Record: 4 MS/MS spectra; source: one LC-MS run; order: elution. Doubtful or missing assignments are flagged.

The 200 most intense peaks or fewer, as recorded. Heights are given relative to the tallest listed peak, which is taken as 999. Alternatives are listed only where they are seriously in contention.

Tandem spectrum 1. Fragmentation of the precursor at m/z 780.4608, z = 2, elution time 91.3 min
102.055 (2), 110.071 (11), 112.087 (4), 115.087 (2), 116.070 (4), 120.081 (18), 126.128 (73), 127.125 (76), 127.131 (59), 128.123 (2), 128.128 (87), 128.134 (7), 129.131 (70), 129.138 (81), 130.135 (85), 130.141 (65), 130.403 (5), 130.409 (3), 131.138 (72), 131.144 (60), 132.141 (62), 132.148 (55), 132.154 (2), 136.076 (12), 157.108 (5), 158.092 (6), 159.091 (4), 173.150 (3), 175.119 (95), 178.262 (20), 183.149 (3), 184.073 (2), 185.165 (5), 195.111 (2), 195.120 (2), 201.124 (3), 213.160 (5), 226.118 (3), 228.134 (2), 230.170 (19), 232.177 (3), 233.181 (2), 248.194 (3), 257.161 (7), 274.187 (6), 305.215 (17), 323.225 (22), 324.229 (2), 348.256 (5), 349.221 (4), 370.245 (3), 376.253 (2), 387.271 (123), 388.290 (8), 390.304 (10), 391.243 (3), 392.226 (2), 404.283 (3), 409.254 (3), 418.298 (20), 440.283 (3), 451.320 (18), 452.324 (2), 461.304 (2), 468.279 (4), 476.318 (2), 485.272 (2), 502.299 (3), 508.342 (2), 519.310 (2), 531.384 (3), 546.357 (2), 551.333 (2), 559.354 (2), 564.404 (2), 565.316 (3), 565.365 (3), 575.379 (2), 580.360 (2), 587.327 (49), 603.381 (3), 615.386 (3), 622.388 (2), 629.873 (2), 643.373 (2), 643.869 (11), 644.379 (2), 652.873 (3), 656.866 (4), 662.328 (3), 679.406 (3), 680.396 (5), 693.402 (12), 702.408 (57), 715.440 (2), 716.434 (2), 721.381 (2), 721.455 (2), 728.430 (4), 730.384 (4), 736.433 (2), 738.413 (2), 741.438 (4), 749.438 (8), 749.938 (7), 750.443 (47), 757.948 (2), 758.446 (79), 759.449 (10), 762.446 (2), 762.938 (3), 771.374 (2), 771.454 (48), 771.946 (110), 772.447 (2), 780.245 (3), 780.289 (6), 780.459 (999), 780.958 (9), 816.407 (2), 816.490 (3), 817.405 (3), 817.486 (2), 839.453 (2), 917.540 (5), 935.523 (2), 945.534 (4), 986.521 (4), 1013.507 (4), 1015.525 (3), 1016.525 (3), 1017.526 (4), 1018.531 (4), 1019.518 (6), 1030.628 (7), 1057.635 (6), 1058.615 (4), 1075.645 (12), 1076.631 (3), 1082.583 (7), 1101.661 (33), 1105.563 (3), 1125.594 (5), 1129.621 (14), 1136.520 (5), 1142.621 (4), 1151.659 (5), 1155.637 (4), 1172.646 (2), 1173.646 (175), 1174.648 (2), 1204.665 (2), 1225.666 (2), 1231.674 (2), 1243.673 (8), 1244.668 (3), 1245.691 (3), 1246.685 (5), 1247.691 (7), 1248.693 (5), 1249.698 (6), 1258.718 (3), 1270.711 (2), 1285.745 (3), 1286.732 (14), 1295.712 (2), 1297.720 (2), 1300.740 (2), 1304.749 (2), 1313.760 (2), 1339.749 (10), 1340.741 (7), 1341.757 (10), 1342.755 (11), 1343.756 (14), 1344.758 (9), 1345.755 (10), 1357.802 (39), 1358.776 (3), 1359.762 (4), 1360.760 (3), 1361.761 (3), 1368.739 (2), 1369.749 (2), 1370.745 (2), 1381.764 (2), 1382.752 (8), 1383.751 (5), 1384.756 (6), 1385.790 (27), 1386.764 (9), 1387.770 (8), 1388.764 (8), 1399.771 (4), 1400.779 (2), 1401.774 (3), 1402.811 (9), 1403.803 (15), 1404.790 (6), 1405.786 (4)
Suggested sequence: no confident match
Precursor neutral mass: 1558.907 Da

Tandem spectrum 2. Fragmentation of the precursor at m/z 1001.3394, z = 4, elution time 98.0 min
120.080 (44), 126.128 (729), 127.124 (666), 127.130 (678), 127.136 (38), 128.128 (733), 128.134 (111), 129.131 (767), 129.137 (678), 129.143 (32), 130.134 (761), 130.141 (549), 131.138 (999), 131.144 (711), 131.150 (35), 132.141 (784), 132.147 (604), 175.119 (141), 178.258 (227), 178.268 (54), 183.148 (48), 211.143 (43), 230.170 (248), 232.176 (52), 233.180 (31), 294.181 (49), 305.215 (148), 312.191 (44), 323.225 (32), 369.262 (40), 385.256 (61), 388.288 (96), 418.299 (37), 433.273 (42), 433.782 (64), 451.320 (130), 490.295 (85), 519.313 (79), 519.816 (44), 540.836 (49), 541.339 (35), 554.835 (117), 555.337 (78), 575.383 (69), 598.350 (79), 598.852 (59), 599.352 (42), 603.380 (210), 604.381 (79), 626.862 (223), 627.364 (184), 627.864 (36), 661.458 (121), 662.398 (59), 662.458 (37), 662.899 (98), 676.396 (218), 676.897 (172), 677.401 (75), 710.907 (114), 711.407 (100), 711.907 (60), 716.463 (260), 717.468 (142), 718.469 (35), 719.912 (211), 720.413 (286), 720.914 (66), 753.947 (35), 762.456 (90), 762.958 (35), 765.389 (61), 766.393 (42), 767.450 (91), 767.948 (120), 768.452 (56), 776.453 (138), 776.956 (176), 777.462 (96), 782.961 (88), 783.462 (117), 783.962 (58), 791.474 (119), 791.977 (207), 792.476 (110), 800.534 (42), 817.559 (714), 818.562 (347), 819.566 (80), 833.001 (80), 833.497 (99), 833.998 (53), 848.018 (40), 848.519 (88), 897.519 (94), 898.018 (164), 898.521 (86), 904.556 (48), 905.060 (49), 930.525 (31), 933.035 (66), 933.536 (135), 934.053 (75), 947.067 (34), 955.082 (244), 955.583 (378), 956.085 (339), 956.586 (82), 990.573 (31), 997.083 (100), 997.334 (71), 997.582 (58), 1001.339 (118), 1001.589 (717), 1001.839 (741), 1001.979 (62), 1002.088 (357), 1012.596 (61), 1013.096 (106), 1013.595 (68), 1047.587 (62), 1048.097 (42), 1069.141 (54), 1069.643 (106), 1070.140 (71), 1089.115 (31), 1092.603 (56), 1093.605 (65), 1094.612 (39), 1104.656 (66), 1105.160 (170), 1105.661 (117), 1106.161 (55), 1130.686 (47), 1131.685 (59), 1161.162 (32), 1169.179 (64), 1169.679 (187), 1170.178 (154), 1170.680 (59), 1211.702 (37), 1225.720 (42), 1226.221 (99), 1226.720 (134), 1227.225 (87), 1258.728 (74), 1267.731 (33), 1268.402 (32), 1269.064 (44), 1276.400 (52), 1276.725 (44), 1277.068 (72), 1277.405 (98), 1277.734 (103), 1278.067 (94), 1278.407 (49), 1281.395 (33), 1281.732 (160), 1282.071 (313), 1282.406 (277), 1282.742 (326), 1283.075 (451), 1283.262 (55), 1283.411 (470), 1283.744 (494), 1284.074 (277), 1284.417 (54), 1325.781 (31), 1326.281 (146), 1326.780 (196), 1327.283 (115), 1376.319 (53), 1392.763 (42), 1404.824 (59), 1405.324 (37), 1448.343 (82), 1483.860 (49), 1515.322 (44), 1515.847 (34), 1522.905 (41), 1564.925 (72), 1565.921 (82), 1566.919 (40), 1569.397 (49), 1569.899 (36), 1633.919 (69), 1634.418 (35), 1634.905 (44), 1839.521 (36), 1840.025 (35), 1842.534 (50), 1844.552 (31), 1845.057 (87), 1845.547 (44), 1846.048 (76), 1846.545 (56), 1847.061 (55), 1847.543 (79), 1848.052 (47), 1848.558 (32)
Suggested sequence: (+304.21)-K(+304.21)EGNASGVSLLEALDTILPPTRPTDK(+304.21)PLR at M+1
Confidence in the match: very strong, 99%
PTMs: a TMTpro tag on the N-terminus, a TMTpro tag on K1 and a TMTpro tag on K26; Molecular formula: C159[13C]21H305N41[15N]6O53; Matched intensity: 66%; Protein match: Elongation factor 1-alpha 2 (Eef1a2, P62631); Position in protein: 219-247; Taxon: Mus musculus; Precursor neutral mass: 4001.328 Da (M+1 peak); Order not fixed by the main ion series: G3-N4, P19-R22, P23-D25, P27-L28
Fragment ions:
* 126.128 = reporter ion
* 127.124 = reporter ion
* 127.130 = reporter ion
* 127.136 = reporter ion
* 128.128 = reporter ion
* 128.134 = reporter ion
* 129.131 = reporter ion
* 129.137 = reporter ion
* 129.143 = reporter ion
* 130.134 = reporter ion
* 130.141 = reporter ion
* 131.138 = reporter ion
* 131.144 = reporter ion
* 131.150 = reporter ion
* 132.141 = reporter ion
* 132.147 = reporter ion
* 175.119 = y1
* 305.215 = intact tag
* 369.262 = b1++
* 385.256 = y3
* 433.782 = b2++
* 519.313 = b4++
* 519.816 = b4++ M+1
* 554.835 = b5++
* 555.337 = b5++ M+1
* 598.350 = b6++
* 598.852 = b6++ M+1
* 599.352 = b6++ M+2
* 603.380 = y13+++
* 626.862 = b7++
* 627.364 = b7++ M+1
* 627.864 = b7++ M+2
* 676.396 = b8++
* 676.897 = b8++ M+1
* 677.401 = b8++ M+2
* 710.907 = b9-H2O++
* 711.407 = b9-H2O++ M+1
* 711.907 = b9-H2O++ M+2
* 719.912 = b9++
* 720.413 = b9++ M+1
* 720.914 = b9++ M+2
* 767.450 = b10-H2O++
* 767.948 = b10-NH3++
* 768.452 = b10-NH3++ M+1
* 776.453 = b10++
* 776.956 = b10++ M+1
* 777.462 = b10++ M+2
* 782.961 = y11-NH3++
* 783.462 = y11-NH3++ M+1
* 783.962 = y11-NH3++ M+2
* 791.474 = y11++
* 791.977 = y11++ M+1
* 792.476 = y11++ M+2
* 800.534 = y4-NH3
* 817.559 = y4
* 818.562 = y4 M+1
* 819.566 = y4 M+2
* 833.001 = b11++
* 833.497 = b11++ M+1
* 833.998 = b11++ M+2
* 848.018 = y12++
* 848.519 = y12++ M+1
* 897.519 = b12++
* 898.018 = b12++ M+1
* 898.521 = b12++ M+2
* 904.556 = y13++
* 905.060 = y13++ M+1
* 933.035 = b13++
* 933.536 = b13++ M+1
* 955.082 = y14++
* 955.583 = y14++ M+1
* 956.085 = y14++ M+2
* 956.586 = y14++ M+3
* 1012.596 = y15++
* 1013.096 = y15++ M+1
* 1013.595 = y15++ M+2
* 1069.141 = y16++
* 1069.643 = y16++ M+1
* 1070.140 = y16++ M+2
* 1104.656 = y17++
* 1105.160 = y17++ M+1
* 1105.661 = y17++ M+2
* 1106.161 = y17++ M+3
* 1130.686 = y7
* 1131.685 = y7 M+1
* 1169.179 = y18++
* 1169.679 = y18++ M+1
* 1170.178 = y18++ M+2
* 1170.680 = y18++ M+3
* 1225.720 = y19++
* 1226.221 = y19++ M+1
* 1226.720 = y19++ M+2
* 1227.225 = y19++ M+3
* 1276.400 = b28+++
* 1276.725 = b28+++ M+1
* 1277.068 = b28+++ M+2
* 1277.405 = b28+++ M+3
* 1325.781 = y21++
* 1326.281 = y21++ M+1
* 1326.780 = y21++ M+2
* 1327.283 = y21++ M+3
* 1564.925 = y11-NH3
* 1565.921 = y11-NH3 M+1
* 1566.919 = y11-NH3 M+2

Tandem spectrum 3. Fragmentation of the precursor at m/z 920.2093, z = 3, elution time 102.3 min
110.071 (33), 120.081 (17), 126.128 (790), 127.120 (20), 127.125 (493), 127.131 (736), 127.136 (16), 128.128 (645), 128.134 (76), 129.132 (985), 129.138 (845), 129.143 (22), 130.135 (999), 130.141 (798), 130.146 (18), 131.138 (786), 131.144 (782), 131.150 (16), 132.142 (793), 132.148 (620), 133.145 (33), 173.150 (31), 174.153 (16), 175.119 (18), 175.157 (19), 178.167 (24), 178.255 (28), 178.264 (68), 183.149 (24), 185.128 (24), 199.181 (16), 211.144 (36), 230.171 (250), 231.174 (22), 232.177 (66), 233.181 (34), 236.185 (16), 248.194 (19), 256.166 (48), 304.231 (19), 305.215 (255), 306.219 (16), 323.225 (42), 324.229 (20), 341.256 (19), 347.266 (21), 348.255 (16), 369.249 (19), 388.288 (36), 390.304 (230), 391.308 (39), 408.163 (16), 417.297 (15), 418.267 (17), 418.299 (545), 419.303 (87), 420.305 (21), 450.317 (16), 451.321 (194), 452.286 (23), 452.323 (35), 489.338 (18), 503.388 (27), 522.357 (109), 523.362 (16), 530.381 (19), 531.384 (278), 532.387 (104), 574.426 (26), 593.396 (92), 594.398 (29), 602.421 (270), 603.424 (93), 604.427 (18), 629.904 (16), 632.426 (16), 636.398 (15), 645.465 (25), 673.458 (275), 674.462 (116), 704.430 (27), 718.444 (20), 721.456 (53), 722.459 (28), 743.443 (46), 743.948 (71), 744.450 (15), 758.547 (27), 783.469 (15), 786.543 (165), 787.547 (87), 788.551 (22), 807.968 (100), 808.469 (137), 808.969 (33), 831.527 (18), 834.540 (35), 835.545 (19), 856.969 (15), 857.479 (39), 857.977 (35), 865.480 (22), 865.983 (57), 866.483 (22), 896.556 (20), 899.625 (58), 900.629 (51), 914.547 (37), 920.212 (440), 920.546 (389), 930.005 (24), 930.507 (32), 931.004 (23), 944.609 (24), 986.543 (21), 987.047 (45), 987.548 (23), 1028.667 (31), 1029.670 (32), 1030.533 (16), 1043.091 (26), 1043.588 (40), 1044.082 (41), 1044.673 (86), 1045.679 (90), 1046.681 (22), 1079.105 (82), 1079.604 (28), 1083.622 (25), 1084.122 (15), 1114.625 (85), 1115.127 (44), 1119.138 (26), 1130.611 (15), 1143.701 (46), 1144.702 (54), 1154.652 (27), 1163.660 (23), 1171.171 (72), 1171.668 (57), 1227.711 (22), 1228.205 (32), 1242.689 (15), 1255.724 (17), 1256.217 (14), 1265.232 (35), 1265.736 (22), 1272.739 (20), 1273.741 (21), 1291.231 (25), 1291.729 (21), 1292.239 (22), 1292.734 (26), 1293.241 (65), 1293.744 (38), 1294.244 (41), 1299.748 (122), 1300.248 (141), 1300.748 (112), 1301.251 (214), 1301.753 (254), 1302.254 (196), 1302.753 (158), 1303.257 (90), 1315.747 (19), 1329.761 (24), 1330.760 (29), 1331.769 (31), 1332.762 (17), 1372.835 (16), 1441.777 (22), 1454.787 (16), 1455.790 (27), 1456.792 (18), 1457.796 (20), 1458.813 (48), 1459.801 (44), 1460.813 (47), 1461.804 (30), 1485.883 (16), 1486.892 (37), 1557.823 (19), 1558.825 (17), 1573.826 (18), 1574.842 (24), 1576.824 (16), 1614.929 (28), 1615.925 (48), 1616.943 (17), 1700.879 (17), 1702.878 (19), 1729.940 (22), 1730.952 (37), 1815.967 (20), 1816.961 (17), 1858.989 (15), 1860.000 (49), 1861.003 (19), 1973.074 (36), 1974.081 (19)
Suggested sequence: (+304.21)-LLAALLEDEGGN(+0.98)GRPLLQAAK(+304.21)
Confidence in the match: strong, 90%
PTMs: a TMTpro tag on the N-terminus, deamidation on N12 and a TMTpro tag on K21; Molecular formula: C110[13C]14H210N28[15N]4O37; Precursor mass error: +6.3 ppm; Matched intensity: 81%; Protein match: Talin-1 (Tln1, P26039); Position in protein: 593-613; Taxon: Mus musculus; Precursor neutral mass: 2757.606 Da; Order not fixed by the main ion series: N12-R14, P15-L16
Fragment ions:
* 126.128 = reporter ion
* 127.120 = reporter ion
* 127.125 = reporter ion
* 127.131 = reporter ion
* 127.136 = reporter ion
* 128.128 = reporter ion
* 128.134 = reporter ion
* 129.132 = reporter ion
* 129.138 = reporter ion
* 129.143 = reporter ion
* 130.135 = reporter ion
* 130.141 = reporter ion
* 130.146 = reporter ion
* 131.138 = reporter ion
* 131.144 = reporter ion
* 131.150 = reporter ion
* 132.142 = reporter ion
* 132.148 = reporter ion
* 133.145 = reporter ion
* 183.149 = int. PL-CO
* 185.128 = int. LA
* 211.144 = int. PL
* 256.166 = int. LAA
* 305.215 = intact tag
* 306.219 = intact tag M+1
* 324.229 = int. PLL
* 369.249 = int. LAAL
* 390.304 = a1
* 391.308 = a1 M+1
* 418.299 = b1
* 419.303 = b1 M+1
* 420.305 = b1 M+2
* 451.321 = y1
* 452.286 = int. PLLQ
* 452.323 = y1 M+1
* 503.388 = a2
* 522.357 = y2
* 523.362 = y2 M+1
* 531.384 = b2
* 532.387 = b2 M+1
* 574.426 = a3
* 593.396 = y3
* 594.398 = y3 M+1
* 602.421 = b3
* 603.424 = b3 M+1
* 604.427 = b3 M+2
* 645.465 = a4
* 673.458 = b4
* 674.462 = b4 M+1
* 704.430 = y4-NH3
* 721.456 = y4
* 722.459 = y4 M+1
* 743.948 = y12++
* 744.450 = y12++ M+1
* 758.547 = a5
* 786.543 = b5
* 787.547 = b5 M+1
* 788.551 = b5 M+2
* 808.469 = y13++
* 808.969 = y13++ M+1
* 834.540 = y5
* 835.545 = y5 M+1
* 856.969 = y14-H2O++
* 857.479 = y14-NH3++
* 857.977 = y14-NH3++ M+1
* 865.983 = y14++
* 866.483 = y14++ M+1
* 899.625 = b6
* 900.629 = b6 M+1
* 914.547 = parent-NH3+++
* 920.212 = parent+++
* 920.546 = parent+++ M+1
* 930.507 = y15++
* 931.004 = y15++ M+1
* 987.047 = y16++
* 987.548 = y16++ M+1
* 1028.667 = b7
* 1029.670 = b7 M+1
* 1043.588 = y17++
* 1044.082 = y17++ M+1
* 1044.673 = y7
* 1045.679 = y7 M+1
* 1046.681 = y7 M+2
* 1079.105 = y18++
* 1079.604 = y18++ M+1
* 1083.622 = b18++
* 1084.122 = b18++ M+1
* 1114.625 = y19++
* 1115.127 = y19++ M+1
* 1119.138 = b19++
* 1143.701 = b8
* 1144.702 = b8 M+1
* 1154.652 = b20++
* 1171.171 = y20++
* 1171.668 = y20++ M+1
* 1272.739 = b9
* 1273.741 = b9 M+1
* 1329.761 = b10
* 1330.760 = b10 M+1
* 1331.769 = b10 M+2
* 1332.762 = b10 M+3
* 1372.835 = y10
* 1486.892 = y12
* 1615.925 = y13
* 1730.952 = y14
* 1860.000 = y15
* 1861.003 = y15 M+1
* 1973.074 = y16
* 1974.081 = y16 M+1

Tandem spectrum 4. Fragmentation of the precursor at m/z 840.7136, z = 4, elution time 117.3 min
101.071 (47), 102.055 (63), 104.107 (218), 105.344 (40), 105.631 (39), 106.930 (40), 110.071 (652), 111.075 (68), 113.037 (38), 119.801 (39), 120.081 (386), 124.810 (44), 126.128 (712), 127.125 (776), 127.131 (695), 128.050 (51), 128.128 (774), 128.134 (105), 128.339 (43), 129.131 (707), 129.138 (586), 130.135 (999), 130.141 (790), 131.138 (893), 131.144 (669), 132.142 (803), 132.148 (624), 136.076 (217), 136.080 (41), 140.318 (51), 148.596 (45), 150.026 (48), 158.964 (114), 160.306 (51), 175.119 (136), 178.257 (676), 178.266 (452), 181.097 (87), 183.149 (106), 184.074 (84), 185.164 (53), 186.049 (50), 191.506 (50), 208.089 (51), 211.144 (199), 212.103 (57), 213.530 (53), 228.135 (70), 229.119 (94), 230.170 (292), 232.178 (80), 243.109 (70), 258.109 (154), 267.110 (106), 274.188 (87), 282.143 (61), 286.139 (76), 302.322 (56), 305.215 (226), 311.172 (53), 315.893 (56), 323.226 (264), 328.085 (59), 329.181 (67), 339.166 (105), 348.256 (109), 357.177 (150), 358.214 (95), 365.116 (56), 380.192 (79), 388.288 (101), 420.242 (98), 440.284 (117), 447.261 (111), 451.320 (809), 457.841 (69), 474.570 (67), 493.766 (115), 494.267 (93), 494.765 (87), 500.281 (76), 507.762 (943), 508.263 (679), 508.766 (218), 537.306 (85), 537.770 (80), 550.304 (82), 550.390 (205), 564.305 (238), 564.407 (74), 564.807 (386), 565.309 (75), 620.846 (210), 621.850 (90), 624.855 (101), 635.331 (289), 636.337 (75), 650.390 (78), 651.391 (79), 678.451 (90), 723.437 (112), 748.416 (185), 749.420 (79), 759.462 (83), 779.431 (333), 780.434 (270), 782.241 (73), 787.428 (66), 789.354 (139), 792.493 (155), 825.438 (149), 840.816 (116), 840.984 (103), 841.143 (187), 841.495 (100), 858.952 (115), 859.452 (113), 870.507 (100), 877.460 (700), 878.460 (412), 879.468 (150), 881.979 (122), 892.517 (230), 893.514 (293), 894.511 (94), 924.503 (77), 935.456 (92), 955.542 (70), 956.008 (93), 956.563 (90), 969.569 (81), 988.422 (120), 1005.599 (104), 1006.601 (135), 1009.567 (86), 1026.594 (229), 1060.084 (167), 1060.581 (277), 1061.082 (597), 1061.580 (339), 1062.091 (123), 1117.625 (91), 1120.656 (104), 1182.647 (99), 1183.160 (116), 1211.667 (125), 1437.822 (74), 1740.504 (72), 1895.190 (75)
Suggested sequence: (+304.21)-DNTIEHLLPLFLAQLK(+304.21)DEC(+57.02)PEVR at M+1
Confidence in the match: moderate, 65%
Other possibilities: (+304.21)-DNTIEHLLPLFLAQ(+0.98)LK(+304.21)DEC(+57.02)PEVR, very weak, 20%
The 1 Da shift has two readings: isotope or deamidation.
Protein match: Serine/threonine-protein phosphatase 2A 65 kDa regulatory subunit A alpha isoform (Ppp2r1a, Q76MZ3); Position in protein: 359-381; Taxon: Mus musculus; Precursor neutral mass: 3358.825 Da (M+1 peak)
Fragment ions, taking the likeliest candidate:
* 101.071 = immonium Q
* 102.055 = immonium E
* 110.071 = immonium H
* 111.075 = immonium H M+1
* 120.081 = immonium F
* 126.128 = reporter ion
* 127.125 = reporter ion
* 127.131 = reporter ion
* 128.128 = reporter ion
* 128.134 = reporter ion
* 129.131 = reporter ion
* 129.138 = reporter ion
* 130.135 = reporter ion
* 130.141 = reporter ion
* 131.138 = reporter ion
* 131.144 = reporter ion
* 132.142 = reporter ion
* 132.148 = reporter ion
* 175.119 = y1
* 274.188 = y2
* 305.215 = intact tag
* 311.172 = int. NTI-H2O
* 329.181 = int. NTI
* 358.214 = int. PLF
* 380.192 = int. IEH
* 420.242 = b1
* 500.281 = y4
* 507.762 = b6++
* 508.263 = b6++ M+1
* 508.766 = b6++ M+2
* 564.305 = b7++
* 564.807 = b7++ M+1
* 565.309 = b7++ M+2
* 620.846 = b8++
* 635.331 = b3
* 636.337 = b3 M+1
* 748.416 = b4
* 749.420 = b4 M+1
* 789.354 = y6
* 877.460 = b5
* 878.460 = b5 M+1
* 879.468 = b5 M+2
* 955.542 = b14++
* 1060.084 = y15++
* 1060.581 = y15++ M+1
* 1061.082 = y15++ M+2
* 1061.580 = y15++ M+3

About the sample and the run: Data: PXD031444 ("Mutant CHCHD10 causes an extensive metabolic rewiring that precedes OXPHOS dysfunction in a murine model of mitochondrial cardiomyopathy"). This one is from Mus musculus. Sample details: material: heart. Digested with trypsin. Spectra from Orbitrap Fusion Lumos, fragmentation method HCD.